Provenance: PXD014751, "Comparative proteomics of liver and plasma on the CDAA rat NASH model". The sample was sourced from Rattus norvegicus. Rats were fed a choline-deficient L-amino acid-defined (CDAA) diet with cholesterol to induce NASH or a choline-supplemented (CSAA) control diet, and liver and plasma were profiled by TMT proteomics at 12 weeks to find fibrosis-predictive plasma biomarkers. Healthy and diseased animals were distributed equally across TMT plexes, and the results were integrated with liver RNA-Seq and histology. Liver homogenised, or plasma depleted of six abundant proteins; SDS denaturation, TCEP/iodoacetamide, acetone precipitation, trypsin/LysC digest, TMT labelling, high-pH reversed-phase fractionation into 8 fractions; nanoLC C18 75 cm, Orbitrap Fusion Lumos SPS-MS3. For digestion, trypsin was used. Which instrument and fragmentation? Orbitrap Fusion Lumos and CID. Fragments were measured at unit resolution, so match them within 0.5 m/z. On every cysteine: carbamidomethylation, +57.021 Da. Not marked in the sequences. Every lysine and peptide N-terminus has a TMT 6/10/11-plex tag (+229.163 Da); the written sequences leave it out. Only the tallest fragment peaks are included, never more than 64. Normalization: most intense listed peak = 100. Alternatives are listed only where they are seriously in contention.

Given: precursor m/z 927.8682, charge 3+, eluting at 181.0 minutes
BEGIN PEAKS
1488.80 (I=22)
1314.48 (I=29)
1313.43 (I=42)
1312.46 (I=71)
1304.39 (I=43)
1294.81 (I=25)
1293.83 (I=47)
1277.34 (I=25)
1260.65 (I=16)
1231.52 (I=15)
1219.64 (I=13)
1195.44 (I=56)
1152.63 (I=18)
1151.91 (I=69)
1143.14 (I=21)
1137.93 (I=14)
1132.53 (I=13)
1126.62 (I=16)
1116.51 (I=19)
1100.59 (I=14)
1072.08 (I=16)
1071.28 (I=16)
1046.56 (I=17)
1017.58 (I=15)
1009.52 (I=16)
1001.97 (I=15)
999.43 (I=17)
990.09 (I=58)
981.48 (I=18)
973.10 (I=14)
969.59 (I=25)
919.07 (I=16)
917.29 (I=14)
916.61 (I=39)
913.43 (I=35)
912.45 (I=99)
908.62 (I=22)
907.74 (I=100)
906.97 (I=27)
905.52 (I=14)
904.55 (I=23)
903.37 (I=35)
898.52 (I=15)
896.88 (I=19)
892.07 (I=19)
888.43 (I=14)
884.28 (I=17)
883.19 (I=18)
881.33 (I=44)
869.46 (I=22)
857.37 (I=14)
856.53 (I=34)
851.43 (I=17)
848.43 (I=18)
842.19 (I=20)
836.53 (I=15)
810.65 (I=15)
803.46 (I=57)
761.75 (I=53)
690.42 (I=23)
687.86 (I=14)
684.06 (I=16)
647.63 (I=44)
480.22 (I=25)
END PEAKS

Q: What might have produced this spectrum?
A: YSPLITINENNPNLINPIKR
Conf.: 99%
Runners-up: none

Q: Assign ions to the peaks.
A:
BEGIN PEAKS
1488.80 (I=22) b11
1314.48 (I=29) unknown
1313.43 (I=42) unknown
1312.46 (I=71) unknown
1304.39 (I=43) b19^2
1294.81 (I=25) y9 iso1
1293.83 (I=47) y9
1277.34 (I=25) unknown
1260.65 (I=16) b9
1231.52 (I=15) unknown
1219.64 (I=13) unknown
1195.44 (I=56) y19^2
1152.63 (I=18) unknown
1151.91 (I=69) y18^2
1143.14 (I=21) unknown
1137.93 (I=14) unknown
1132.53 (I=13) unknown
1126.62 (I=16) unknown
1116.51 (I=19) unknown
1100.59 (I=14) unknown
1072.08 (I=16) unknown
1071.28 (I=16) unknown
1046.56 (I=17) y16^2
1017.58 (I=15) b7
1009.52 (I=16) unknown
1001.97 (I=15) unknown
999.43 (I=17) unknown
990.09 (I=58) y15^2
981.48 (I=18) unknown
973.10 (I=14) unknown
969.59 (I=25) y6
919.07 (I=16) unknown
917.29 (I=14) unknown
916.61 (I=39) unknown
913.43 (I=35) unknown
912.45 (I=99) unknown
908.62 (I=22) unknown
907.74 (I=100) unknown
906.97 (I=27) b14^2
905.52 (I=14) unknown
904.55 (I=23) unknown
903.37 (I=35) unknown
898.52 (I=15) unknown
896.88 (I=19) unknown
892.07 (I=19) unknown
888.43 (I=14) unknown
884.28 (I=17) unknown
883.19 (I=18) y13^2
881.33 (I=44) unknown
869.46 (I=22) unknown
857.37 (I=14) y5 iso1
856.53 (I=34) y5
851.43 (I=17) unknown
848.43 (I=18) unknown
842.19 (I=20) unknown
836.53 (I=15) unknown
810.65 (I=15) unknown
803.46 (I=57) b5
761.75 (I=53) y11^2
690.42 (I=23) b4
687.86 (I=14) b10^2
684.06 (I=16) unknown
647.63 (I=44) y9^2
480.22 (I=25) b2
END PEAKS

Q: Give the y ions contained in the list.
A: y5, y6, y9, y11, y13, y15, y16, y18 and y19.

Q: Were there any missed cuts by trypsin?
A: The number of missed sites is 1: after K19.